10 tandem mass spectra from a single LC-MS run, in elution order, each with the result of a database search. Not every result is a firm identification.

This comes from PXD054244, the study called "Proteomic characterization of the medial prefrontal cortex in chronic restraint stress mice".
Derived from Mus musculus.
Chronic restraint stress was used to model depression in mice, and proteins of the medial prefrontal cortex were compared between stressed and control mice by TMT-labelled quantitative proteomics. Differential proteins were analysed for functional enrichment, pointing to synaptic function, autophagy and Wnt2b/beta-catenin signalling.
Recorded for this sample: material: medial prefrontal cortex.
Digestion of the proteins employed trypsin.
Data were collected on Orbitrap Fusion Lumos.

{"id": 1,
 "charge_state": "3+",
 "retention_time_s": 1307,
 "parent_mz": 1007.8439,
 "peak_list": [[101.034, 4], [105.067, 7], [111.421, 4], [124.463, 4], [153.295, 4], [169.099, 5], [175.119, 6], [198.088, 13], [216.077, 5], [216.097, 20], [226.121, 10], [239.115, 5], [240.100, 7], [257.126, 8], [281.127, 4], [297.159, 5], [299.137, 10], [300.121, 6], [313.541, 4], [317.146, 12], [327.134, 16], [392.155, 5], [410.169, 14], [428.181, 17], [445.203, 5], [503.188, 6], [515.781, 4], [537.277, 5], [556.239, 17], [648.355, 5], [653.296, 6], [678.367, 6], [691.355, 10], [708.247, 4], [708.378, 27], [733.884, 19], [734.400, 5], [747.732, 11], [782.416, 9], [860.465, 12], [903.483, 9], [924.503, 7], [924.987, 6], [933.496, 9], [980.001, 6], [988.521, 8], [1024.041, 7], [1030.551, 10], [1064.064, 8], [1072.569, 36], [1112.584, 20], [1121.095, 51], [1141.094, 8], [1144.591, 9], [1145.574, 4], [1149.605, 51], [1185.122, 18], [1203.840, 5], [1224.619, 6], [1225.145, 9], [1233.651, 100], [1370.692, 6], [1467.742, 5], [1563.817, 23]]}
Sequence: QTSQ[Ammonia-loss]QPAGPPAQQRPPPQGGPPQPGPGPQR, probability 60% / QTSQQ[Ammonia-loss]PAGPPAQQRPPPQGGPPQPGPGPQR, probability 10%
Peak annotations for the first candidate: [(1233.651, "y25++"), (1149.605, "y23++"), (1121.095, "y22++"), (1072.569, "y21++"), (708.378, "y7"), (1563.817, "y16"), (1112.584, "y22-NH3++"), (733.884, "y15++"), (1185.122, "y24++"), (428.181, "b4"), (556.239, "b5"), (327.134, "int SQ[Ammonia-loss]Q"), (410.169, "b4-H2O"), (317.146, "b3"), (860.465, "y17++"), (1030.551, "y10"), (226.121, "int QP"), (299.137, "b3-H2O"), (691.355, "y7-NH3"), (782.416, "y16++"), (1225.145, "y25-NH3++"), (933.496, "y9"), (1144.591, "y12"), (1064.064, "y21-NH3++"), (988.521, "y19++"), (257.126, "int QQ"), (1141.094, "y23-NH3++"), (924.503, "y18++"), (1024.041, "y20++"), (240.100, "int Q[Ammonia-loss]Q"), (175.119, "y1"), (653.296, "b6"), (300.121, "b3-NH3"), (980.001, "y19-NH3++"), (537.277, "y5-NH3"), (169.099, "int PA"), (297.159, "int QPA"), (515.781, "y10++")]

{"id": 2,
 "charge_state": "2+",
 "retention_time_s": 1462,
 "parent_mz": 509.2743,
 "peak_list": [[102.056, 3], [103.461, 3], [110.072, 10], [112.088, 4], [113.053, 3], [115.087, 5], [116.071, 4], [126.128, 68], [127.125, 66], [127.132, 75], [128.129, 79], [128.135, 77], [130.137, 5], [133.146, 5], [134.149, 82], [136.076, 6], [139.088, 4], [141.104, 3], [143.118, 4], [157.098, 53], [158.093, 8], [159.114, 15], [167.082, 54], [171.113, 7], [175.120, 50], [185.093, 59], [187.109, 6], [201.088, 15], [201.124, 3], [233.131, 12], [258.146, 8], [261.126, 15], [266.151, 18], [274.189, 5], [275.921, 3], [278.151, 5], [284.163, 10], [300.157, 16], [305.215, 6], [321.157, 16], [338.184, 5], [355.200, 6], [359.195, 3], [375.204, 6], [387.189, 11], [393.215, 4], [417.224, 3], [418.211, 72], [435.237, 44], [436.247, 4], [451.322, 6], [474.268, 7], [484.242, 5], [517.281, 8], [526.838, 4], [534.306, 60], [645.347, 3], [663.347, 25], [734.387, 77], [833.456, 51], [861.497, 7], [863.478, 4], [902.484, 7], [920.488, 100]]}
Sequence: PSVAEVPYR, probability 99%
Mods: none
Elemental formula: C46H72N12O14
Bonds covered: 8 of 8
Protein: Septin-9 (Septin9, Q80UG5)
Protein positions: 227-235
Peak annotations: [(920.488, "y8"), (734.387, "y6"), (418.211, "y3-NH3"), (534.306, "y4"), (185.093, "b2"), (167.082, "b2-H2O"), (157.098, "a2"), (833.456, "y7"), (175.120, "y1"), (435.237, "y3"), (663.347, "y5"), (266.151, "b3-H2O"), (321.157, "y2-NH3"), (300.157, "int VAE"), (159.114, "int SV-CO"), (201.088, "int AE"), (261.126, "int PY"), (233.131, "int PY-CO"), (387.189, "int SVAE"), (284.163, "b3"), (158.093, "y1-NH3"), (258.146, "int SVA"), (517.281, "y4-NH3"), (171.113, "int VA"), (902.484, "y8-H2O"), (136.076, "immonium Y"), (187.109, "int SV"), (355.200, "b4"), (338.184, "y2"), (484.242, "b5"), (143.118, "int VA-CO"), (112.088, "immonium R-NH3"), (102.056, "immonium E"), (417.224, "y3-H2O")]

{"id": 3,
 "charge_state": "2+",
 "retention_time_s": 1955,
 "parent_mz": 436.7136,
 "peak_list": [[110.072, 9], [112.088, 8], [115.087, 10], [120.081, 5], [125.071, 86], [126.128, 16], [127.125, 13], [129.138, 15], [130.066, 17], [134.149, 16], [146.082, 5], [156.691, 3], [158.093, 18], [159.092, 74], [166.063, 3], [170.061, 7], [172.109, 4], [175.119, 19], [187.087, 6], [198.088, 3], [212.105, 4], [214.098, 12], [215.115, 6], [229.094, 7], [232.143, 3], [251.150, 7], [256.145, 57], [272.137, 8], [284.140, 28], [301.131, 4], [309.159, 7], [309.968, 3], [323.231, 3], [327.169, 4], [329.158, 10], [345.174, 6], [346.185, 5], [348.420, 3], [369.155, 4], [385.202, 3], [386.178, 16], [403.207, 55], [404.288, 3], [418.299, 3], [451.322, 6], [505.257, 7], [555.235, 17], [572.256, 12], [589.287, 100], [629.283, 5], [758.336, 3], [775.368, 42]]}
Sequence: PWWGGGGR, probability 99%
Mods: none
Elemental formula: C41H53N13O9
Bonds covered: 6 of 7
Protein: Glutaminase kidney isoform, mitochondrial (Gls, D3Z7P3)
Protein positions: 56-63
Peak annotations: [(589.287, "y6"), (159.092, "immonium W"), (256.145, "a2"), (403.207, "y5"), (775.368, "y7"), (284.140, "b2"), (175.119, "y1"), (158.093, "y1-NH3"), (386.178, "y5-NH3"), (572.256, "y6-NH3"), (329.158, "y4-NH3"), (272.137, "y3-NH3"), (112.088, "immonium R-NH3"), (229.094, "int GGGG"), (215.115, "y2-NH3"), (346.185, "y4"), (301.131, "int WGG"), (758.336, "y7-NH3"), (232.143, "y2")]

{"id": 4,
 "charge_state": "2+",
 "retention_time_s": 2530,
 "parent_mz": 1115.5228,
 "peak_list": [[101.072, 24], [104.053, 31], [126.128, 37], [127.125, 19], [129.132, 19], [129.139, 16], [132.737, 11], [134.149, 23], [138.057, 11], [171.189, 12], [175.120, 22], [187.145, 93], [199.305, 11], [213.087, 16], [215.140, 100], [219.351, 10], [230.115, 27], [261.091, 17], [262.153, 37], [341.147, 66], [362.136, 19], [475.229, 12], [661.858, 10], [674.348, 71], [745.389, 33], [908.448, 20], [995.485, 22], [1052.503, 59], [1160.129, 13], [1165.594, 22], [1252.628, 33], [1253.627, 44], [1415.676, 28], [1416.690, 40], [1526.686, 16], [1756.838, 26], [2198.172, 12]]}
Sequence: TLMEPDQYSLGSYAPVSESR, probability 99%
Mods: none
Elemental formula: C96H148N24O35S
Bonds covered: 12 of 19
Protein: Rap guanine nucleotide exchange factor 2 (Rapgef2, Q8CHG7)
Protein positions: 1192-1211
Peak annotations: [(215.140, "b2"), (187.145, "a2"), (674.348, "y6"), (341.147, "int PDQ"), (1052.503, "y10"), (1253.627, "y12 isotope"), (1416.690, "y13 isotope"), (262.153, "y2"), (745.389, "y7"), (1252.628, "y12"), (104.053, "immonium M"), (1415.676, "y13"), (101.072, "immonium Q"), (175.120, "y1"), (995.485, "y9"), (1165.594, "y11"), (908.448, "y8"), (261.091, "int ME"), (213.087, "int PD"), (475.229, "b4")]

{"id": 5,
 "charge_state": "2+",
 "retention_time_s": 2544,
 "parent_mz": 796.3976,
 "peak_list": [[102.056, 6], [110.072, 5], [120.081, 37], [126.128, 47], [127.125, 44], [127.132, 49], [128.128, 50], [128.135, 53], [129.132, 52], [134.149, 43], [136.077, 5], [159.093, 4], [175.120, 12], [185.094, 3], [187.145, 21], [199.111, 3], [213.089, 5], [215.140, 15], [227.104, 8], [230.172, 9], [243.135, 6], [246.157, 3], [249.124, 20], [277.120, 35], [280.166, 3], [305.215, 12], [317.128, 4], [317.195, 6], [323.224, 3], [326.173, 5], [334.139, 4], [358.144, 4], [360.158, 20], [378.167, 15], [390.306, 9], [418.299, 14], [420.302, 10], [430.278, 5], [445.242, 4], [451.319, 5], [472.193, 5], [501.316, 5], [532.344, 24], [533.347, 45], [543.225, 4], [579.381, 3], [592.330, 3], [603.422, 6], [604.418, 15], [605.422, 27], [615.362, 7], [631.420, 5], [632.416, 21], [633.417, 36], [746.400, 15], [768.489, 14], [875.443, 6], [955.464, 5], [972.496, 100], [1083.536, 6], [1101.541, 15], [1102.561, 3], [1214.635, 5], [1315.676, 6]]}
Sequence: FETLEPEMNALAAR, probability 99%
Mods: none
Elemental formula: C69H110N18O23S
Bonds covered: 12 of 13
Protein: Spectrin beta chain (Sptbn2, Q68FG2)
Protein positions: 894-907
Peak annotations: [(972.496, "y9"), (120.081, "immonium F"), (277.120, "b2"), (360.158, "b3-H2O"), (249.124, "a2"), (1101.541, "y10"), (378.167, "b3"), (746.400, "y7"), (175.120, "y1"), (615.362, "y6"), (317.195, "y3"), (875.443, "y8"), (1315.676, "y12"), (1083.536, "y10-H2O"), (102.056, "immonium E"), (501.316, "y5"), (955.464, "y9-NH3"), (1214.635, "y11"), (430.278, "y4"), (543.225, "int PEMNA"), (358.144, "int PEM"), (317.128, "int MNA"), (246.157, "y2")]

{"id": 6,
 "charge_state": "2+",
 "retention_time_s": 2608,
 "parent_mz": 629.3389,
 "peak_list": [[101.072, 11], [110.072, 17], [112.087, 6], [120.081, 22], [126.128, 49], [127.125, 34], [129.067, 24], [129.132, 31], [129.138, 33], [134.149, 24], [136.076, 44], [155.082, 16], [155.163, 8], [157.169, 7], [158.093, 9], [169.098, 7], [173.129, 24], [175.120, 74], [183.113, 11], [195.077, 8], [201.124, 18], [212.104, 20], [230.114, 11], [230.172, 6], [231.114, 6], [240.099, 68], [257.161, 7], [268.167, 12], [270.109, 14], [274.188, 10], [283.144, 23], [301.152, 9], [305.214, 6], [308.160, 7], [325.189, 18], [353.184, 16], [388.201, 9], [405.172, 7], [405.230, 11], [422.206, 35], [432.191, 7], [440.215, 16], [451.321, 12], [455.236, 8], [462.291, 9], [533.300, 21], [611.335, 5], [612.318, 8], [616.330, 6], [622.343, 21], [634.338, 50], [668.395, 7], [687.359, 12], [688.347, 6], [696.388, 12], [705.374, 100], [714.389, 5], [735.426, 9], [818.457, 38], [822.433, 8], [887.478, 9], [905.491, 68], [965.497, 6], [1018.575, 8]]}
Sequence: QQ[Ammonia-loss]ISLATQMVR, probability 55% / Q[Ammonia-loss]QISLATQMVR, probability 20%
Peak annotations for the first candidate: [(705.374, "y6"), (175.120, "y1"), (240.099, "b2"), (905.491, "y8"), (634.338, "y5"), (818.457, "y7"), (422.206, "b4-H2O"), (173.129, "int IS-CO"), (212.104, "a2"), (201.124, "int IS"), (325.189, "a3"), (353.184, "b3"), (440.215, "b4"), (687.359, "y6-H2O"), (183.113, "int IS-H2O"), (230.114, "int TQ"), (101.072, "a1"), (405.230, "y3"), (274.188, "y2"), (158.093, "y1-NH3"), (388.201, "y3-NH3"), (301.152, "int ATQ"), (887.478, "y8-H2O"), (1018.575, "y9"), (257.161, "y2-NH3"), (432.191, "int ATQM"), (688.347, "y6-NH3"), (616.330, "y5-H2O"), (112.087, "immonium R-NH3")]

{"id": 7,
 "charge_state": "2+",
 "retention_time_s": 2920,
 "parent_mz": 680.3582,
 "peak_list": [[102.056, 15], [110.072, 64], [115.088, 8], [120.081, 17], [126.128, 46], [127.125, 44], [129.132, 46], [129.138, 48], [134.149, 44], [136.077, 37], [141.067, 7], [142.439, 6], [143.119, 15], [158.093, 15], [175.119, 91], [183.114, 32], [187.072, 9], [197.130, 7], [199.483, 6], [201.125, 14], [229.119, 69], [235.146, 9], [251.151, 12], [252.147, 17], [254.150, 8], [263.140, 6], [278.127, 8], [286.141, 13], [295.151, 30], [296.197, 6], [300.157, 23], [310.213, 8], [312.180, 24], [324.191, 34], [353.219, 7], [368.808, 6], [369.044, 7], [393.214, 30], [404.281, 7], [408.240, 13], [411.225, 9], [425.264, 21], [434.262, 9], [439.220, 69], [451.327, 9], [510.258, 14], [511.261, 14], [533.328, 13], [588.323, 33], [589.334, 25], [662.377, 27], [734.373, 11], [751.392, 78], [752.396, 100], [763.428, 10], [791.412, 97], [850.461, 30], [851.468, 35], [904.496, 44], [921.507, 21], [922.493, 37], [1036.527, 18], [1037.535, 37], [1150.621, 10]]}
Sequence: Q[Ammonia-loss]VLDAVYYLHR, probability 70%
Peak annotations: [(175.119, "y1"), (751.392, "y5"), (439.220, "b4"), (110.072, "immonium H"), (136.077, "immonium Y"), (324.191, "b3"), (588.323, "y4"), (183.114, "a2"), (295.151, "y2-NH3"), (850.461, "y6"), (312.180, "y2"), (300.157, "int LDA"), (921.507, "y7"), (425.264, "y3"), (1036.527, "y8"), (158.093, "y1-NH3"), (510.258, "b5"), (286.141, "int DAV"), (408.240, "y3-NH3"), (734.373, "y5-NH3"), (411.225, "a4"), (296.197, "a3")]

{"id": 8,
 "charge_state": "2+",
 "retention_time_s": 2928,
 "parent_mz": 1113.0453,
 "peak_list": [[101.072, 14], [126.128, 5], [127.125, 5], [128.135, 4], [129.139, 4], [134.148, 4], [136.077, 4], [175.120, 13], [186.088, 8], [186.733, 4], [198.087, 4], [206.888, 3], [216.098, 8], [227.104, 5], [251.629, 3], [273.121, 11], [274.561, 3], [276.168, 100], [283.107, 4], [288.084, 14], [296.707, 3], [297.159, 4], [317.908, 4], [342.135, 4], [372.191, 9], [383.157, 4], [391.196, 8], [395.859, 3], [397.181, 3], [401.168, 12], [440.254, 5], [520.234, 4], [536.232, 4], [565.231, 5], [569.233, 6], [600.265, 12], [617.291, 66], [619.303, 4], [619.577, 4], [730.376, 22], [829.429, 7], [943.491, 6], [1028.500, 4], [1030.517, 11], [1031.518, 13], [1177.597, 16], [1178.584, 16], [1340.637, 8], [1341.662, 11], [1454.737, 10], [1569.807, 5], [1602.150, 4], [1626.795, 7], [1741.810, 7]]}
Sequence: VSQGLN[Deamidated]GDLYFSNVLPEDTR, probability 30% / VSQGLNGDLYFSN[Deamidated]VLPEDTR, probability 15%
Peak annotations for the first candidate: [(276.168, "y2"), (617.291, "y5"), (730.376, "y6"), (1177.597, "y10"), (101.072, "immonium Q"), (288.084, "int N[Deamidated]GD"), (175.120, "y1"), (1031.518, "y9 isotope"), (600.265, "y5-NH3"), (401.168, "int LN[Deamidated]GD"), (1030.517, "y9"), (273.121, "int SQG"), (372.191, "b4"), (391.196, "y3"), (216.098, "int SQ"), (186.088, "int QG"), (1340.637, "y11"), (829.429, "y7"), (943.491, "y8"), (227.104, "int PE"), (136.077, "immonium Y"), (297.159, "b3-H2O"), (198.087, "int SQ-H2O"), (520.234, "y4")]

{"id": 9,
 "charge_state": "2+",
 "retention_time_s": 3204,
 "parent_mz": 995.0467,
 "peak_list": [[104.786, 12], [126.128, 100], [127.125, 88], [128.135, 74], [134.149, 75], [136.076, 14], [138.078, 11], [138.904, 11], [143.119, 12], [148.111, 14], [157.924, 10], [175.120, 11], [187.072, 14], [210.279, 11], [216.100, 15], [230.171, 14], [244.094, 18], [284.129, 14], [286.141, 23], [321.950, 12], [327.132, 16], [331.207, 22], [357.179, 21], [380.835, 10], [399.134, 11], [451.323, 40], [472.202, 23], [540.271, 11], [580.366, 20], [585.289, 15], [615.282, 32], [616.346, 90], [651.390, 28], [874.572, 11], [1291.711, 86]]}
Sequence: DAGLDLLPVVPPAN[Deamidated]GVEGVR, probability 85%
Mods: deamidation on N14
Elemental formula: C88H145N23O29
Bonds covered: 9 of 19
Protein: RING finger protein 214 (Rnf214, Q8BFU3)
Protein positions: 166-185
Peak annotations: [(616.346, "y6"), (1291.711, "y13"), (286.141, "int GLD"), (472.202, "b5"), (331.207, "y3"), (357.179, "b4"), (244.094, "b3"), (585.289, "b6"), (216.100, "a3"), (187.072, "b2"), (175.120, "y1")]

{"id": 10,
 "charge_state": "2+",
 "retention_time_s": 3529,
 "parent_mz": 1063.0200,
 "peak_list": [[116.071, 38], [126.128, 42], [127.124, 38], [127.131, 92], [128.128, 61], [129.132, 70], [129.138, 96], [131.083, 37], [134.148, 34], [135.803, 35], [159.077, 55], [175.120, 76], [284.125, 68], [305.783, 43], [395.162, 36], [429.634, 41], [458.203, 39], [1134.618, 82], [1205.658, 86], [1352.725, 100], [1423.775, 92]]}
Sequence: SAEPN[Deamidated]AMAFAAGETFLVLER, probability 90%
Mods: deamidation on N5
Elemental formula: C94H145N23O31S
Bonds covered: 6 of 19
Protein: NCK-interacting protein with SH3 domain (Nckipsd, Q9ESJ4)
Protein positions: 10-29
Peak annotations: [(1352.725, "y12"), (1423.775, "y13"), (1205.658, "y11"), (1134.618, "y10"), (175.120, "y1"), (284.125, "int PN[Deamidated]A"), (159.077, "b2"), (131.083, "a2")]